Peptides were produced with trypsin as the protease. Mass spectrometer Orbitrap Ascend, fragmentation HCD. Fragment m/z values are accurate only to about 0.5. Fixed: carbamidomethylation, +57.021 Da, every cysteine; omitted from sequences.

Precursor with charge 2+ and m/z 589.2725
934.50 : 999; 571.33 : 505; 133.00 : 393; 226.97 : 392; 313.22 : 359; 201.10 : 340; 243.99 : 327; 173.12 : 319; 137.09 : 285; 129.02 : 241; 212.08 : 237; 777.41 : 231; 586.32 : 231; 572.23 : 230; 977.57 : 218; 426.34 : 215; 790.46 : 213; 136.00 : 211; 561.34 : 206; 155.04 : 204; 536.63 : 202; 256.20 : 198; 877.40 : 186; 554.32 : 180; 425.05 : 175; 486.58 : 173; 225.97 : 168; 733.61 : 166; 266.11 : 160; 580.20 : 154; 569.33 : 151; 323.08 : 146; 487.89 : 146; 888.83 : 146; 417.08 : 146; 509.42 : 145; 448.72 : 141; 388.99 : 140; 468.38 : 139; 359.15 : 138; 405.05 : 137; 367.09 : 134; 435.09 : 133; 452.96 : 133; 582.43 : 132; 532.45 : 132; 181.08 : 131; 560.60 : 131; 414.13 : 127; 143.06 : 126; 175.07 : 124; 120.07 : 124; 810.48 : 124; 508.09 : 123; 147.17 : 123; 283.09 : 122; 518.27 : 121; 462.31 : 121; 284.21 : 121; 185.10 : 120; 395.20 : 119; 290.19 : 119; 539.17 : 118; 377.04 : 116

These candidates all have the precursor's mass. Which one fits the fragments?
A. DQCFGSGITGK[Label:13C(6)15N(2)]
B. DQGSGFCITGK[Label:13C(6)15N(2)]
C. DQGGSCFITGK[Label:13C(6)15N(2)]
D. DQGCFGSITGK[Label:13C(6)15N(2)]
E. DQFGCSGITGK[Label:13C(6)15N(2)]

Answer: B

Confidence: near certain
Labelled peaks:
120.07,immonium F
137.09,y1-H2O+
155.04,y1+
212.08,y2+
243.99,b2+
283.09,b3-H2O+
313.22,y3+
426.34,y4+
569.33,y5-NH3+
580.20,precursor-H2O++
586.32,y5+
790.46,y7+
877.40,y8+
934.50,y9+